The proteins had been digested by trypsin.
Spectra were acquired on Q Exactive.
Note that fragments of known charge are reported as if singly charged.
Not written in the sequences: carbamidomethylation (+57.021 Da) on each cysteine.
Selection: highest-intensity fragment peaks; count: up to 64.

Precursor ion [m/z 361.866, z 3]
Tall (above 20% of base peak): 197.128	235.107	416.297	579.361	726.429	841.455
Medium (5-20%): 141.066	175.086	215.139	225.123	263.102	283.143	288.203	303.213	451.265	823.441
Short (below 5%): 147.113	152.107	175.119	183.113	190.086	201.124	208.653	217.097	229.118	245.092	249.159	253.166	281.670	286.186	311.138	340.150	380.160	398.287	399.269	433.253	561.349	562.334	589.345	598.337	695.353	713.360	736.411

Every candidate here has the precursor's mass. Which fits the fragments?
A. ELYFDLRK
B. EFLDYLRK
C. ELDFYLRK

Candidate C. Matched b and y ions: 5 for A, 5 for B and 7 for C.

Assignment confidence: 99%
Ions assigned: {"147.11": "y1", "201.12": "internal LD-CO", "208.65": "y3++", "215.14": "a2", "225.12": "b2-H2O", "229.12": "internal LD", "235.11": "internal DF-CO", "263.10": "internal DF", "281.67": "y4-NH3++", "283.14": "internal FY-CO", "286.19": "y2-NH3", "303.21": "y2", "311.14": "internal FY", "340.15": "b3-H2O", "398.29": "y3-H2O", "399.27": "y3-NH3", "416.30": "y3", "433.25": "internal YLR", "561.35": "y4-H2O", "562.33": "y4-NH3", "579.36": "y4", "726.43": "y5", "823.44": "y6-H2O", "841.46": "y6"}